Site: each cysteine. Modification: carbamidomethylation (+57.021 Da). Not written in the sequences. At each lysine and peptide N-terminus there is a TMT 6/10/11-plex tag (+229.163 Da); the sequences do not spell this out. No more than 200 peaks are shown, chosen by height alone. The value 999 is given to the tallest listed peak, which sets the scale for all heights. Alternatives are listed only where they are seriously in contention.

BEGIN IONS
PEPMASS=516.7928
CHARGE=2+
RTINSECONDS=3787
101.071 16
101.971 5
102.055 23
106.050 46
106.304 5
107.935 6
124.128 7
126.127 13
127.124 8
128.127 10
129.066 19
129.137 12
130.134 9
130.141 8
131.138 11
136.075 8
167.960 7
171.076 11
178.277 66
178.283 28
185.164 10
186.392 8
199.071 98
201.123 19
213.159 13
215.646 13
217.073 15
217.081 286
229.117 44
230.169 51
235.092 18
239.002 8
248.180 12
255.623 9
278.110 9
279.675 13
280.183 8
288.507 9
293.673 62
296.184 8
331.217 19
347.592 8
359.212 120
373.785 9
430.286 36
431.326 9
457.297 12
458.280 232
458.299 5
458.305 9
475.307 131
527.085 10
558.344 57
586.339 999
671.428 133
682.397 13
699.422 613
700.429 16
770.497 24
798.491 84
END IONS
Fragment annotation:
106.050 y_1 +S
235.092 y_2 +E
359.212 b_1 +E
458.280 b_2 +V
586.339 b_3 +Q
699.422 b_4 +L
798.491 b_5 +V
217.081 y_2-18
682.397 b_4-17
331.217 a_1
430.286 a_2
558.344 a_3
671.428 a_4
770.497 a_5
185.164 internal-LV-28
201.123 internal-VE-28
213.159 internal-LV
229.117 internal-VE
101.071 imm. Q
102.055 imm. E
230.169 intact tag
126.127 reporter ion
127.124 reporter ion
128.127 reporter ion
129.137 reporter ion
130.134 reporter ion
130.141 reporter ion
131.138 reporter ion
700.429 b_4 M+1
Top hit: EVQLVES
Reliability: confident
Modified residues: only the fixed ones
Chemical formula: C42[13C]4H78N9[15N]O16
Monoisotopic mass: 1031.5702 Da
Bond coverage: 6 of 6
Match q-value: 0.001
Termini: one end was not made by the enzyme
Residues the ladder does not order: none

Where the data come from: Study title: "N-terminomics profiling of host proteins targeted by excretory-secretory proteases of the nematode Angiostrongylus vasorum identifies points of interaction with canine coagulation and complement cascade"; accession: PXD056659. The study covers Canis lupus familiaris and Angiostrongylus vasorum. Digestion protease: trypsin. Data were collected with HCD fragmentation on Orbitrap Fusion Lumos.